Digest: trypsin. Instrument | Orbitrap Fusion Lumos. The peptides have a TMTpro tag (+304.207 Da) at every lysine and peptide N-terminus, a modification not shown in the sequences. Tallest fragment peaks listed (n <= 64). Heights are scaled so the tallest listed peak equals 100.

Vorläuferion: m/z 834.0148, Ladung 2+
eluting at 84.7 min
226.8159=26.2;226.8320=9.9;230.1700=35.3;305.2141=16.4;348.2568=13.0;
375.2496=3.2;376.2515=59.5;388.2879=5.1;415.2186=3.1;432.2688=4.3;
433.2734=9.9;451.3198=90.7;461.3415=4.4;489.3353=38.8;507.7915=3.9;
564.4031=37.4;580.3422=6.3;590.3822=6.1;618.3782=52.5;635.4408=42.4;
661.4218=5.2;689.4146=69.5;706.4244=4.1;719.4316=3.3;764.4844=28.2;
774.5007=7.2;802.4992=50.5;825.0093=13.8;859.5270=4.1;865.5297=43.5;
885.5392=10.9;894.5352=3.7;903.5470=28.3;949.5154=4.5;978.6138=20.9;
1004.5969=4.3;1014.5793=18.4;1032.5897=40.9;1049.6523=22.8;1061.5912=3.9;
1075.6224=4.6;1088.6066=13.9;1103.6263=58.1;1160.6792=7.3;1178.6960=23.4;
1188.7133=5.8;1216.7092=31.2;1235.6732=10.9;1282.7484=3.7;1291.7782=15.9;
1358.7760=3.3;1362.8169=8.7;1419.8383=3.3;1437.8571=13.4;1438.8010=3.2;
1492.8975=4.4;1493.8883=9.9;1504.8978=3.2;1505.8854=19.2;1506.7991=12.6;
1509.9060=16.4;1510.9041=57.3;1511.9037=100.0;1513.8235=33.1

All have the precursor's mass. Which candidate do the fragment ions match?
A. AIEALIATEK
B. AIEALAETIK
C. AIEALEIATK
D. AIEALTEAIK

Option D. The matched b and y ions number 13 for A, 15 for B, 13 for C and 19 for D.

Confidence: high
Peaks accounted for:
* 305.2141 = cleaved tag
* 348.2568 = a(1)
* 376.2515 = b(1)
* 415.2186 = internal EALT
* 433.2734 = y(5)²⁺
* 451.3198 = y(1)
* 461.3415 = a(2)
* 489.3353 = b(2)
* 564.4031 = y(2)
* 590.3822 = a(3)
* 618.3782 = b(3)
* 635.4408 = y(3)
* 661.4218 = a(4)
* 689.4146 = b(4)
* 764.4844 = y(4)
* 774.5007 = a(5)
* 802.4992 = b(5)
* 825.0093 = precursor-H2O²⁺
* 865.5297 = y(5)
* 885.5392 = b(6)-H2O
* 903.5470 = b(6)
* 978.6138 = y(6)
* 1004.5969 = a(7)
* 1014.5793 = b(7)-H2O
* 1032.5897 = b(7)
* 1049.6523 = y(7)
* 1103.6263 = b(8)
* 1160.6792 = y(8)-H2O
* 1178.6960 = y(8)
* 1188.7133 = a(9)
* 1216.7092 = b(9)
* 1291.7782 = y(9)